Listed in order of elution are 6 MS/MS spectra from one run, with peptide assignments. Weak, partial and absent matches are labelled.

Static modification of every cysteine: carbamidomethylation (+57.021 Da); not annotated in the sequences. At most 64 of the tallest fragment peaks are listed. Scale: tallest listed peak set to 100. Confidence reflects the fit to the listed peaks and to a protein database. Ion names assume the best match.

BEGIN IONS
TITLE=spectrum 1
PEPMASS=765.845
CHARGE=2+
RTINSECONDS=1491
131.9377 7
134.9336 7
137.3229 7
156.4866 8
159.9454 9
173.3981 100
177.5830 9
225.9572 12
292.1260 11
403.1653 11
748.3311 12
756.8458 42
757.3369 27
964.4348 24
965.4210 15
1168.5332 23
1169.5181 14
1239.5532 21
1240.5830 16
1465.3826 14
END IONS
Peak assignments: 964.4348 -> y9 | 1168.5332 -> y11 +GF | 1239.5532 -> y12 +A | 292.1260 -> b2 +QY | 403.1653 -> b4-NH3 | 756.8458 -> parent-H2O^2 | 757.3369 -> parent-NH3^2
Candidate peptides:
1. QYAGFGTAESTNER, 60%
2. anything else, 40%

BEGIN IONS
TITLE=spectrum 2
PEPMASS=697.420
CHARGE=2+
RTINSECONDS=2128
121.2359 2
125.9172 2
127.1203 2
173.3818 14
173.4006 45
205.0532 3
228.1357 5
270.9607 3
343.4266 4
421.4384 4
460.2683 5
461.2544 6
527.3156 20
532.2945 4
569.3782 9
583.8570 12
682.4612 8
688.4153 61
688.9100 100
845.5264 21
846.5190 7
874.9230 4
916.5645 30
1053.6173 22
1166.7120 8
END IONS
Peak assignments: 569.3782 -> y5 | 682.4612 -> y6 +L | 845.5264 -> y7 +Y | 916.5645 -> y8 +A | 1053.6173 -> y9 +H | 527.3156 -> y9^2 | 1166.7120 -> y10 +I | 583.8570 -> y10^2 | 228.1357 -> b2 +QV | 460.2683 -> b4-H2O | 461.2544 -> b4-NH3 | 532.2945 -> b5-NH3 | 688.4153 -> parent-H2O^2 | 688.9100 -> parent-NH3^2
Candidate peptides:
1. QVIHAYLPLIAR, 99%
PTMs: none; Calculated mass: 1392.8242 Da; Source protein: Spermatogenesis-associated protein 20-like TRX domain-containing protein (FEAC_24480, A0A0D8FU97); Position in protein: 566-577

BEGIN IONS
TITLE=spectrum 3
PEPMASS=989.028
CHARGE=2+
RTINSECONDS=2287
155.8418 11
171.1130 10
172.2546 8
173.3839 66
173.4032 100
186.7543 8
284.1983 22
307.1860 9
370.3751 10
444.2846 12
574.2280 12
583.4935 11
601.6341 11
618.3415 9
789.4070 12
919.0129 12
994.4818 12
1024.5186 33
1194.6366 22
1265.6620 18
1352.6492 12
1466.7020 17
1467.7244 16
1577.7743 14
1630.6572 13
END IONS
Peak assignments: 444.2846 -> y4 | 618.3415 -> y6 +SS | 1024.5186 -> y10 | 1194.6366 -> y12 +GI | 1265.6620 -> y13 +A | 171.1130 -> b2 +VA | 284.1983 -> b3 +L | 1577.7743 -> y16-NH3
Candidate peptides:
1. VALVQNSAGIGFAMSSPSLK, 90%
PTMs: none; Calculated mass: 1976.0401 Da; Source protein: Putative 2-aminoethylphosphonate-binding periplasmic protein (phnS, A0A0D8FUI5); Position in protein: 235-254

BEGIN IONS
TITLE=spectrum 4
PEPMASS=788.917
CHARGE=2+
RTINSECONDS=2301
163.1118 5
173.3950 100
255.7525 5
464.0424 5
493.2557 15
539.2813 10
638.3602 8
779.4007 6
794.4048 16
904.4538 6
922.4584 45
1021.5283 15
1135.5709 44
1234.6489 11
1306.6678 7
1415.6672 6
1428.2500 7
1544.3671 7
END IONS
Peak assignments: 493.2557 -> y4 | 794.4048 -> y7 +AMV | 922.4584 -> y8 +Q | 1021.5283 -> y9 +V | 1135.5709 -> y10 +N | 1234.6489 -> y11 +V | 539.2813 -> b6-NH3 | 638.3602 -> b7-NH3
Candidate peptides:
1. LGTAVNVQAMVFGNR, 90%
PTMs: none; Calculated mass: 1575.8191 Da; Source protein: Pyruvate, phosphate dikinase (ppdK, A0A0D8FS54); Position in protein: 234-248

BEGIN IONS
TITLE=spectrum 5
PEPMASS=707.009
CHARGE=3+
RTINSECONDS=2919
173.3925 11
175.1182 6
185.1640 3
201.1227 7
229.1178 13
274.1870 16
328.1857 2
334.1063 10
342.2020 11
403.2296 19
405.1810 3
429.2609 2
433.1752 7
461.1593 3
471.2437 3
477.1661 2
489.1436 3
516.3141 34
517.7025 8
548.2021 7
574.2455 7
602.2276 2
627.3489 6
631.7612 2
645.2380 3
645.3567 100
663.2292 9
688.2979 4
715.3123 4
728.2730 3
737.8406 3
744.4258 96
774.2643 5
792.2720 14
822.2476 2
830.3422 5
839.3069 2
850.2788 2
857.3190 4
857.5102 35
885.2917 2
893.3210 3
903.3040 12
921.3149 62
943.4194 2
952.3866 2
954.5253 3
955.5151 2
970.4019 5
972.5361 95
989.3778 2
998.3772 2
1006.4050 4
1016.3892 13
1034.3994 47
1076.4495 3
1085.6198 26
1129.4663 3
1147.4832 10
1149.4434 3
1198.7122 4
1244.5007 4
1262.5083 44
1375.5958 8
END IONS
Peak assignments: 175.1182 -> y1 +R | 274.1870 -> y2 +V | 403.2296 -> y3 +E | 516.3141 -> y4 +L | 645.3567 -> y5 +E | 744.4258 -> y6 +V | 857.5102 -> y7 +L | 429.2609 -> y7^2 | 972.5361 -> y8 +D | 1085.6198 -> y9 +L | 1198.7122 -> y10 +L | 334.1063 -> b3 +ADM(ox) | 433.1752 -> b4 +V | 548.2021 -> b5 +D | 663.2292 -> b6 +D | 792.2720 -> b7 +E | 921.3149 -> b8 +E | 1034.3994 -> b9 +L | 1147.4832 -> b10 +L | 1262.5083 -> b11 +D | 1375.5958 -> b12 +L | 627.3489 -> y5-H2O | 954.5253 -> y8-H2O | 955.5151 -> y8-NH3 | 728.2730 -> b7-CH4SO | 774.2643 -> b7-H2O | 857.3190 -> b8-CH4SO | 903.3040 -> b8-H2O | 970.4019 -> b9-CH4SO | 1016.3892 -> b9-H2O | 1129.4663 -> b10-H2O | 1244.5007 -> b11-H2O | 405.1810 -> a4 | 893.3210 -> a8 | 1006.4050 -> a9 | 201.1227 -> internal LD-CO | 229.1178 -> internal LD | 328.1857 -> internal DLV | 342.2020 -> internal LLD | 471.2437 -> internal ELLD | 477.1661 -> internal DM(ox)VD | 489.1436 -> internal DDEE
Candidate peptides:
1. ADM(ox)VDDEELLDLVELEVR, 99%
PTMs: oxidation on M3; Calculated mass: 2118.0038 Da; Source protein: Elongation factor Tu (tuf, A0A0D8FWX0); Position in protein: 139-156

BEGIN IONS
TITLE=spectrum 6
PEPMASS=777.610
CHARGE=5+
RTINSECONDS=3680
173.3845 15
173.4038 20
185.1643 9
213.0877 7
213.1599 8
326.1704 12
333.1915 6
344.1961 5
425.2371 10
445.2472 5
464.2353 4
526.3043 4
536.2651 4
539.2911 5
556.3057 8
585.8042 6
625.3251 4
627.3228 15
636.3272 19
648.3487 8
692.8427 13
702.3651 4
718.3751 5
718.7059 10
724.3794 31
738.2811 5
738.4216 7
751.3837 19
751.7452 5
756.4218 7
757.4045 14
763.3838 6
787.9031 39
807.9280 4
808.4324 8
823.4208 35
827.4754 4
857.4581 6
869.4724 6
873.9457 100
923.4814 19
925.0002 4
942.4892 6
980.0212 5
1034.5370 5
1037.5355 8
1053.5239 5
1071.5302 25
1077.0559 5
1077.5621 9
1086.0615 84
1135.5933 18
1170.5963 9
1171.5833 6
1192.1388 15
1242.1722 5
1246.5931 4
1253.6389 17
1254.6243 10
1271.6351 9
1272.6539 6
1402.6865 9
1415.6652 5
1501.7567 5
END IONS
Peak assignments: 333.1915 -> y2 +WK | 464.2353 -> y3 +M | 648.3487 -> y5 +LA | 763.3838 -> y6 +D | 1034.5370 -> y9 +GTI | 787.9031 -> y14^2 | 823.4208 -> y15^2 +A | 873.9457 -> y16^2 +T | 923.4814 -> y17^2 +V | 980.0212 -> y18^2 +L | 1037.5355 -> y19^2 +D | 1086.0615 -> y20^2 +P | 724.3794 -> y20^3 | 1135.5933 -> y21^2 +V | 757.4045 -> y21^3 | 1192.1388 -> y22^2 +I | 556.3057 -> b6 | 756.4218 -> b8 +SI | 942.4892 -> b10 +AD | 1071.5302 -> b11 +E | 1170.5963 -> b12 +V | 1271.6351 -> b13 +T | 1402.6865 -> b14 +M | 1501.7567 -> b15 +V | 1077.0559 -> y20-H2O^2 | 1077.5621 -> y20-NH3^2 | 625.3251 -> b7-H2O | 738.4216 -> b8-H2O | 1053.5239 -> b11-H2O | 1253.6389 -> b13-H2O | 1254.6243 -> b13-NH3 | 185.1643 -> internal VI-CO | 213.0877 -> internal PD | 213.1599 -> internal VI | 326.1704 -> internal PDL | 425.2371 -> internal IVPD | 445.2472 -> internal TMVI
Candidate peptides:
1. TGINGLSIADEVTMVIVPDLVTAATRPDGTIDLAMWK, 99%
PTMs: none; Calculated mass: 3883.0111 Da; Source protein: Phage tail sheath protein (FEAC_28460, A0A0D8FR14); Position in protein: 232-268

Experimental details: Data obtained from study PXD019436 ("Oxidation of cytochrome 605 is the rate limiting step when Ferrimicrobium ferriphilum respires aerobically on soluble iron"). The specimen is from Ferrimicrobium acidiphilum DSM 19497. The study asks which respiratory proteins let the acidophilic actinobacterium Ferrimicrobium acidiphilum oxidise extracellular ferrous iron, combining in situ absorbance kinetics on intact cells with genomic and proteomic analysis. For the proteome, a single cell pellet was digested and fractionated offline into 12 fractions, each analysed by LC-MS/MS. Sample details: run type: fraction series; strain: DSM 19497; material: cells; fraction: basic reverse phase fraction 04. Protease for the digest: trypsin. Measured on Orbitrap Fusion (HCD).